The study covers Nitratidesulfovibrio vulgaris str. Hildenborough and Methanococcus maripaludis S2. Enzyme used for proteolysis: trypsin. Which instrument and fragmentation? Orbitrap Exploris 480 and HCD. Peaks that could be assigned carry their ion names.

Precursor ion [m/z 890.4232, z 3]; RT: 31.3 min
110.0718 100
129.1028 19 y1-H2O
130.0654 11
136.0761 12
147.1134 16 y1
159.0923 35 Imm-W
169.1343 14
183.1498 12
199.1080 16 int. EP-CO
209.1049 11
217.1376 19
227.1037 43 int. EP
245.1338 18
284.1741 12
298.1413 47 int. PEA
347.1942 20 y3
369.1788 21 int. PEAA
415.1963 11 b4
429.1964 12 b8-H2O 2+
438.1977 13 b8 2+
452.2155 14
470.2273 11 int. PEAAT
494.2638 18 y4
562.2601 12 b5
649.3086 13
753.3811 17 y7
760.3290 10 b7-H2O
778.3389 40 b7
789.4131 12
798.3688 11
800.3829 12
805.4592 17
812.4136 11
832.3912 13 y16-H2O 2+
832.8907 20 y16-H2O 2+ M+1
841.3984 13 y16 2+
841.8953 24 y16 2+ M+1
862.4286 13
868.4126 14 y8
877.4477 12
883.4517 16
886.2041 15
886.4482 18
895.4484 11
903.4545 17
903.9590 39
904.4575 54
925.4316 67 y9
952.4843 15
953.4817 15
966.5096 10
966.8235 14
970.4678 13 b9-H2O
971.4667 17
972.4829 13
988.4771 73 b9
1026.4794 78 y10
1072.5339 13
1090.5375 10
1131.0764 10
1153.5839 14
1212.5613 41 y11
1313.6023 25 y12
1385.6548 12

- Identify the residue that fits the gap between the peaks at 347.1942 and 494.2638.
  Here the gap is 147.0696, a match for phenylalanine (F) with its residue mass of 147.0684.

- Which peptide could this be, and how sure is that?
  NGKDFSEPLPEAATWTGDSTAFAEK (prob. 99%)

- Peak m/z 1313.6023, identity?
  m/z 1313.6023 = y12; the last 12 residues (TWTGDSTAFAEK), charge 1+.

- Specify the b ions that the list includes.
  b4, b5, b7, b8 and b9.